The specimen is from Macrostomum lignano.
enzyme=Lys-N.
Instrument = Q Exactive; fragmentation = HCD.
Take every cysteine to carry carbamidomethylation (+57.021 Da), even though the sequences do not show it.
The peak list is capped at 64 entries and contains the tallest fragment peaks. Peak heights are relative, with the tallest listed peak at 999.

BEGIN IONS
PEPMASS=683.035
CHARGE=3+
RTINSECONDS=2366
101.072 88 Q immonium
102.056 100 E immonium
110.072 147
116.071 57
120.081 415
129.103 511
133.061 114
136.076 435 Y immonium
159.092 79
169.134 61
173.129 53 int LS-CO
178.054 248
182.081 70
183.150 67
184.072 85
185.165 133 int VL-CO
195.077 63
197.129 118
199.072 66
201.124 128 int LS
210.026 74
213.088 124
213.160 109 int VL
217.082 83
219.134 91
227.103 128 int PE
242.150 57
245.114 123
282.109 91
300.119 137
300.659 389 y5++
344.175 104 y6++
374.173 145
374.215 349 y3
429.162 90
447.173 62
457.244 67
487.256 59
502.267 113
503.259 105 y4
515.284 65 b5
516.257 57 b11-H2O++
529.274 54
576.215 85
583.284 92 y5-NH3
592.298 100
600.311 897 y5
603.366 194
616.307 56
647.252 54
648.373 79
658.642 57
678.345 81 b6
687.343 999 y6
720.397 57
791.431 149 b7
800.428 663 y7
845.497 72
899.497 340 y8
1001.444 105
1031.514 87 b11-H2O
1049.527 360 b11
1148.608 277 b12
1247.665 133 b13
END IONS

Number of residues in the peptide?
Residues: 20.

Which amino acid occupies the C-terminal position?
The residue is alanine (A).

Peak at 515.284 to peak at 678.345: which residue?
Gap 163.061: tyrosine (Y), residue mass 163.063.

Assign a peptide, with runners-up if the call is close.
1. KSGLEYLGGSGVVLSPEQRA (prob. 0.99)

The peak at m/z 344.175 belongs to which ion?
The identity of the m/z 344.175 peak is y6++: the last 6 residues (SPEQRA), charge 2+.

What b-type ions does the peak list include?
b5, b6, b7, b11, b12 and b13.

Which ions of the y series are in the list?
y3, y4, y5, y6, y7 and y8.

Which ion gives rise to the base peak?
The ion y6 accounts for m/z 687.343: the last 6 residues (SPEQRA), charge 1+.